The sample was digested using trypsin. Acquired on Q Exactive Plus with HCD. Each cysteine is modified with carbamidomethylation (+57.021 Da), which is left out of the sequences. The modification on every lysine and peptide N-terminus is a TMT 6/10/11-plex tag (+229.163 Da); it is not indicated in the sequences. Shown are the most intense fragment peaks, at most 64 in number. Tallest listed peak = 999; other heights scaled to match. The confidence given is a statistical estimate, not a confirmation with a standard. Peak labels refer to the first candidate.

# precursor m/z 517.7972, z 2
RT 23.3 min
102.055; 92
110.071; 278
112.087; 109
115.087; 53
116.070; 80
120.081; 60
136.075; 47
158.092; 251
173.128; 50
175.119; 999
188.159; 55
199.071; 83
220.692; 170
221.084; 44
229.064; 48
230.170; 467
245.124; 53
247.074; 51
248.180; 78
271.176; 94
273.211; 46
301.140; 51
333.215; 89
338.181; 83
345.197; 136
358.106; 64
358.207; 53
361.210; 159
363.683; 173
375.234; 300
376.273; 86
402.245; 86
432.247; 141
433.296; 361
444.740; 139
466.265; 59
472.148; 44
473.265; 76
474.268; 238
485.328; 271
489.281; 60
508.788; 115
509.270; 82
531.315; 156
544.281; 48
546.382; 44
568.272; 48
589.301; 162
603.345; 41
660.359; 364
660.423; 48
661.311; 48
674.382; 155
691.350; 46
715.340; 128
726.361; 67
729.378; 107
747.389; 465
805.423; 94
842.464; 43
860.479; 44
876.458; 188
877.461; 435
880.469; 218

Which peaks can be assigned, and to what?
102.06 E immonium; 112.09 R-NH3 immonium; 158.09 y1-NH3; 175.12 y1; 230.17 whole tag; 271.18 y2-NH3; 333.22 a1; 358.21 y3-NH3; 361.21 b1; 375.23 y3; 432.25 b2; 508.79 prec-H2O++; 531.32 b3; 603.35 y5; 660.36 b4; 674.38 y6; 729.38 b5-H2O; 747.39 b5; 842.46 b6-H2O; 860.48 b6

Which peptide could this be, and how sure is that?
MAVESIR (confident, 99%)

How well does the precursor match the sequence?
The calculated m/z equals 517.7969; accordingly, the error equals +0.5 ppm.